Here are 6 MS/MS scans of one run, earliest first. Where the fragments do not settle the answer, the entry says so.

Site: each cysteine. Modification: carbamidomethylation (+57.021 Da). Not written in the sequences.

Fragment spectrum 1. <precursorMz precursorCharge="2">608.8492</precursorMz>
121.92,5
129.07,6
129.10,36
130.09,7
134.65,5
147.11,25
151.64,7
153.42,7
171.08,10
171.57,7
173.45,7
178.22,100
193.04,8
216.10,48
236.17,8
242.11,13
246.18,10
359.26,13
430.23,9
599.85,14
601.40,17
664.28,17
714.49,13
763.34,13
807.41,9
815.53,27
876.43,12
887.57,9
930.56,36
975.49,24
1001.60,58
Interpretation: GGTNADTIKLVK, probability 90%
Matched intensity: 36% | Protein match: E3 ubiquitin-protein ligase RNF213 (RNF213, Q63HN8) | Neutral mass: 1215.684 Da | Residues whose order the peaks leave open: G1-T3, N4-K9
Peak identities:
1001.60 y9
216.10 b3
129.10 y1-H2O
147.11 y1
599.85 p-H2O 2+
359.26 y3
246.18 y2
130.09 y1-NH3

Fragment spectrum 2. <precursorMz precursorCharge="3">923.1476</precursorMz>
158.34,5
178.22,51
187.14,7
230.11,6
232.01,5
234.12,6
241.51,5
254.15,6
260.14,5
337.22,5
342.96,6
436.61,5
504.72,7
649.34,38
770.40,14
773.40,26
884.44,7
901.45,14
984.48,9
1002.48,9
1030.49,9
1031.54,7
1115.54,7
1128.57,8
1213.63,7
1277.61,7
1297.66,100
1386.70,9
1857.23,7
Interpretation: LTGAGGGGCGITLLK[+114.0429]PGLEQPEVEATK, probability 90%
Matched intensity: 61% | Protein match: Mevalonate kinase (MVK, Q03426) | Neutral mass: 2766.421 Da | Residues whose order the peaks leave open: L1-T12, P16-L18, P21-K27
Peak identities:
1297.66 y12
649.34 y12 2+
773.40 y7
901.45 y8
770.40 y13 2+
1002.48 b12
1030.49 y9
884.44 y8-NH3
1115.54 b13
187.14 a2
254.15 b3-H2O
230.11 int TGA

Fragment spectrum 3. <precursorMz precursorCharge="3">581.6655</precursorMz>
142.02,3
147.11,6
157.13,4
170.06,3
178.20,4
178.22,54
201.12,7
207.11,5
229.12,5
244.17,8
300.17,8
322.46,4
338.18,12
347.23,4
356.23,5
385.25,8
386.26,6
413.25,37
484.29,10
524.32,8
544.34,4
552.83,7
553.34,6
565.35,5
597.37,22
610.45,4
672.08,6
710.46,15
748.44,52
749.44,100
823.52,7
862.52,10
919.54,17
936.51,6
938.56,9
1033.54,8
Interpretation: FSK[+114.0429]SQLDIIIHSLK, probability 90%
Matched intensity: 16% | Protein match: X-ray repair cross-complementing protein 5 (XRCC5, P13010) | Neutral mass: 1741.975 Da | Residues whose order the peaks leave open: F1-L6, D7-I8, S12-L13
Peak identities:
597.37 y5
710.46 y6
484.29 y4
938.56 y8
1033.54 b8
147.11 y1
207.11 a2
347.23 y3

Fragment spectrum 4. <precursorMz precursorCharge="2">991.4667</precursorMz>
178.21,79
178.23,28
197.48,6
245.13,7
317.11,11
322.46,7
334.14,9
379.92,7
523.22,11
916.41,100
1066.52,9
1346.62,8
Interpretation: IMYDLTSK[+114.0429]PPGTTEWE, probability 90%
Matched intensity: 51% | Protein match: GMP synthase [glutamine-hydrolyzing] (GMPS, P49915) | Neutral mass: 1980.919 Da | Residues whose order the peaks leave open: I1-M2, Y3-D4, T6-K8, P9-E14, W15-E16
Peak identities:
916.41 y8
523.22 b4
1066.52 b8
334.14 y2
1346.62 y11
245.13 b2

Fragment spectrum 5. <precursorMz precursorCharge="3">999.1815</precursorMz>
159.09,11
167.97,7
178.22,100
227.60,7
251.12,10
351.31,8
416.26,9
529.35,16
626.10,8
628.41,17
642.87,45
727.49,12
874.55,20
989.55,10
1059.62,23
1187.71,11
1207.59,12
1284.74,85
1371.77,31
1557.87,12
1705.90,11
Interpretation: MFDK[+114.0429]QQANTIFWSPQGQFVVLAGLR, probability 90%
Matched intensity: 63% | Protein match: Eukaryotic translation initiation factor 3 subunit B (EIF3B, P55884) | Neutral mass: 2994.523 Da | Residues whose order the peaks leave open: M1-F11, P14-Q15, G16-Q17, A22-R25
Peak identities:
1284.74 y12
642.87 y12 2+
1371.77 y13
1059.62 y10
874.55 y8
628.41 y6
529.35 y5
727.49 y7
1557.87 y14
159.09 W immonium
251.12 a2
416.26 y4

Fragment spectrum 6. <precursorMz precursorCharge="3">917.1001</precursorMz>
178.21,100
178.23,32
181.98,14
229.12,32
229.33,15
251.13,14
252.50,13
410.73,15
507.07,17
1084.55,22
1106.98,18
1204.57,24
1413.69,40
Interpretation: VENPFDFMENISLEGK[+114.0429]TNFFEK, probability 55%
Neutral mass: 2748.278 Da
Peak identities:
1413.69 y11
229.12 b2
1084.55 y8

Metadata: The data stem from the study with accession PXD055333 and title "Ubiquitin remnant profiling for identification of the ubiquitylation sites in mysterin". The biological source of the sample is Homo sapiens. Sample conditions: strain: HEK293T; material: cells; genotype: mysterin RZ finger mutant (H4509A) overexpression; extract: K-ε-GG ubiquitin remnant peptide enrichment. Proteolysis: trypsin. MS/MS on Orbitrap Fusion Lumos, fragmentation by HCD.